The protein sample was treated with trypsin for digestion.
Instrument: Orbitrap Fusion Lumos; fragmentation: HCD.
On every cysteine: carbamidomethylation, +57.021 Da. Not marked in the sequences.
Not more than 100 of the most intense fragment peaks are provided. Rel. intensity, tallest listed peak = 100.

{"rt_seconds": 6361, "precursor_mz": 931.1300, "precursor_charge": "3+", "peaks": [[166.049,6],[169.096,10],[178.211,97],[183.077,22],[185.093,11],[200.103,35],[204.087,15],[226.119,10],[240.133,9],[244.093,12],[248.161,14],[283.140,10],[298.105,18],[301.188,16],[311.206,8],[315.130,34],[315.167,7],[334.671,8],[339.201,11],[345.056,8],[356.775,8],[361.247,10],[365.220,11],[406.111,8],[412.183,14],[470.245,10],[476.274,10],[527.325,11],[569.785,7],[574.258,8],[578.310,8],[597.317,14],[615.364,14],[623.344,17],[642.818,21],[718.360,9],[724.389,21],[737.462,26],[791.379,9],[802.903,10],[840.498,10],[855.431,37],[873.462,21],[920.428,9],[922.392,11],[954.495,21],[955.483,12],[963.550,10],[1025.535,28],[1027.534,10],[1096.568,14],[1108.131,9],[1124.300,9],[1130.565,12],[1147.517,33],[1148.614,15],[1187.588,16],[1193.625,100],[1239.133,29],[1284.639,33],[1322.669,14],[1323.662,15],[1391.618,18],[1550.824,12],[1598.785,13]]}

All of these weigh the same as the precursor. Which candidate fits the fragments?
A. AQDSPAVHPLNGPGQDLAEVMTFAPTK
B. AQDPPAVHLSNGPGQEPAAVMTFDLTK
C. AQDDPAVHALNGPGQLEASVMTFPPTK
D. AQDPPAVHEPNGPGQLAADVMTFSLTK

Answer: B
Totals of matched b and y ions: 10 for A, 21 for B, 4 for C and 6 for D.

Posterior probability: 99%
Annotation: 169.096 = internal PA, 183.077 = b2-NH3, 200.103 = b2, 240.133 = internal PAA, 244.093 = internal QD, 248.161 = y2, 283.140 = internal PGQ, 298.105 = b3-NH3, 315.130 = b3, 315.167 = internal LSN, 339.201 = internal PAAV, 361.247 = y3, 365.220 = internal PPAV, 412.183 = b4, 470.245 = internal PAAVM, 476.274 = y4, 597.317 = y11++, 615.364 = internal PPAVHL, 623.344 = y5, 642.818 = b13++, 724.389 = y6, 791.379 = b16-NH3++, 802.903 = y15++, 855.431 = y7, 954.495 = y8, 1025.535 = y9, 1096.568 = y10, 1130.565 = b11, 1187.588 = b12, 1193.625 = y11, 1239.133 = y24++, 1284.639 = b13, 1322.669 = y12, 1323.662 = b14-H2O